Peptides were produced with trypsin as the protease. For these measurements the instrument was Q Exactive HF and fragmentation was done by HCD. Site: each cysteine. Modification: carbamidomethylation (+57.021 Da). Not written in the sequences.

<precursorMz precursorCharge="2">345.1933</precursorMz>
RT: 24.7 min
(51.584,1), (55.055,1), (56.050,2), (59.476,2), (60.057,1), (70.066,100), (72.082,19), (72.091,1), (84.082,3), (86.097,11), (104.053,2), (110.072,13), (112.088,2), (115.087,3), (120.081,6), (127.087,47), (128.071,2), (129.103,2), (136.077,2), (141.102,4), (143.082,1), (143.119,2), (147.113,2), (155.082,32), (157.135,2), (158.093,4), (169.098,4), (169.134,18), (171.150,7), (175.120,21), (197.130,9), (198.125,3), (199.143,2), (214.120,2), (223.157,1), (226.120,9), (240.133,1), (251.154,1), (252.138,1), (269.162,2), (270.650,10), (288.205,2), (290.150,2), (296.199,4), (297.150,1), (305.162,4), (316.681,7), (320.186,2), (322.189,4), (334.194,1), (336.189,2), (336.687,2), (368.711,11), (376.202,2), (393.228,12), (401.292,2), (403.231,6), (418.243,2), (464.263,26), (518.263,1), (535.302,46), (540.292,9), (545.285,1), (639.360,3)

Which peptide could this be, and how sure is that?
#1 GPAAAFR [0.99]

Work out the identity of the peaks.
immonium P 70.066; a2 127.087; y5 535.302; b2 155.082; y4 464.263; y1 175.120; y3 393.228; b3 226.120; y6++ 316.681; immonium F 120.081; y2-NH3 305.162; internal PA-CO 141.102; internal PA 169.098; y2 322.189; y1-NH3 158.093; a3 198.125; internal AA-CO 115.087; y3-NH3 376.202; internal AAF 290.150; immonium R-NH3 112.088; internal AAA 214.120; prec-H2O++ 336.189; internal AA 143.082

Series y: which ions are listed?
y1, y2, y3, y4, y5 and y6.